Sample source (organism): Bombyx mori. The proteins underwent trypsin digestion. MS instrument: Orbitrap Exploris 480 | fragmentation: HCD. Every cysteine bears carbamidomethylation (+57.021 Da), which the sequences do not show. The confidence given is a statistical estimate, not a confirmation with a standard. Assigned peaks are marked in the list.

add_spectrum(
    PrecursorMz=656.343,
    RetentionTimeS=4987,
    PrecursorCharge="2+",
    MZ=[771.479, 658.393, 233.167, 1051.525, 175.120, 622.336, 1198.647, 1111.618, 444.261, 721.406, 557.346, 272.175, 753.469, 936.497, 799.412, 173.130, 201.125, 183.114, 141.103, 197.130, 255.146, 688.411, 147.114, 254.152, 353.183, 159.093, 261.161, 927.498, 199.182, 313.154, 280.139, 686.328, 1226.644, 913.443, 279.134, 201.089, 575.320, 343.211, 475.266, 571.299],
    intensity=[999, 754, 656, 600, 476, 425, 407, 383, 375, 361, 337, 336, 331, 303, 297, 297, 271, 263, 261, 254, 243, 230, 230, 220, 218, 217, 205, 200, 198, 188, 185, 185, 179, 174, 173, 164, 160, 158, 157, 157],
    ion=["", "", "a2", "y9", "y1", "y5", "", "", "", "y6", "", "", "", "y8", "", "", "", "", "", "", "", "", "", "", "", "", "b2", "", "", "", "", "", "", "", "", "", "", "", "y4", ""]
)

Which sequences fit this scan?
FLDSQVFTQAR - 99%

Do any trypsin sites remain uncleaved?
Missed cleavages: none.

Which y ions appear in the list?
y1, y4, y5, y6, y8 and y9.

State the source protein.
Phenoloxidase subunit 2 (Q27452), residues 158 to 168 (not unique: other genes encoding it, 2).

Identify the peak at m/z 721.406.
The signal at m/z 721.406 corresponds to y6, namely the last 6 residues (VFTQAR), charge 1+.